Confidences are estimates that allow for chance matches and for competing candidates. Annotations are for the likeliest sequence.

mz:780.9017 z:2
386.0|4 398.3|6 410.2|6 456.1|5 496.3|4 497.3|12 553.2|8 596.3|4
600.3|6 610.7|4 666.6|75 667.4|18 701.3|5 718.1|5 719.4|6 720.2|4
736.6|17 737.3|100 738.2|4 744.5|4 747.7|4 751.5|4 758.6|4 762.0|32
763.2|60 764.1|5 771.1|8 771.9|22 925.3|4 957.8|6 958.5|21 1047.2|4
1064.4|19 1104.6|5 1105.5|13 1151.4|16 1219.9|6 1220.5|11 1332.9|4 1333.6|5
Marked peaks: 410.2 -> y3 +PC[+57.0215]K[+6.0201] | 497.3 -> y4 +S | 596.3 -> y5 +V | 958.5 -> y8 +PQH | 1105.5 -> y9 +F | 553.2 -> y9^2 | 1220.5 -> y10 +D | 610.7 -> y10^2 | 1333.6 -> y11 +L | 456.1 -> b4 | 1064.4 -> b9 | 1151.4 -> b10 +S | 771.9 -> prec-H2O^2
Sequence: NILDFPQHVSPC[+57.0215]K[+6.0201]
Confidence in the match: 99%
Chemical formula: C63[13C]6H107N19O20S
Precursor error: +1.7 ppm
Matched intensity: 26%
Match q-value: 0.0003
Precursor neutral mass: 1559.789 Da

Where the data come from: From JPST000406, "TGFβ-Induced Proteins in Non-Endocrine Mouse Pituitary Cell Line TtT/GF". The sample comes from Mus musculus. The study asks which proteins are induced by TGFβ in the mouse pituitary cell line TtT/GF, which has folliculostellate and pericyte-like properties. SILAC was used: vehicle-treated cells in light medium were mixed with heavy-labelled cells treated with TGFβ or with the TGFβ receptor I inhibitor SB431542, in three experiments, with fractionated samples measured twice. Sample conditions: strain: TtT/GF; material: cultured cells; silac mix: vehicle (light) and TGFβ (heavy); fraction: fraction 13. Digestion protease: trypsin. Data acquired on LTQ Orbitrap. Fragment m/z values are accurate only to about 0.5.